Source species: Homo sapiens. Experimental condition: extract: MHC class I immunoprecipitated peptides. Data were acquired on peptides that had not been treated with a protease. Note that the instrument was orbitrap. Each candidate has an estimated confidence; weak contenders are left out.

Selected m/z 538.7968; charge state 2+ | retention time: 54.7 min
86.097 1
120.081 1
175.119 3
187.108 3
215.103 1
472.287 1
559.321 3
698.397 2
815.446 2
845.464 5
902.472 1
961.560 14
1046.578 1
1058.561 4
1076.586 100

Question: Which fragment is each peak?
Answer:
y1 +R	175.119
y4 +PLS	472.287
y5 +S	559.321
y8 +VFR	961.560
b2 +DV	215.103
b7	815.446
b8 +S	902.472
y6-NH3	698.397
y7-NH3	845.464
a2	187.108
precursor	1076.586
imm. L/I	86.097
imm. F	120.081

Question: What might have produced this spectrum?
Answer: DVFRSPLSR
ID confidence: 99%
Alternative assignments: none in contention

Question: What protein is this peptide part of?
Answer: Sterol regulatory element-binding protein cleavage-activating protein (SCAP, Q12770), residues 113 to 121.

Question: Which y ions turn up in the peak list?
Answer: y1, y4, y5 and y8.

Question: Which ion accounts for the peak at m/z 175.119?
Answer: The peak at m/z 175.119 is y1: the last residue (R), charge 1+.

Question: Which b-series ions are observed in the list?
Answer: b2, b7 and b8.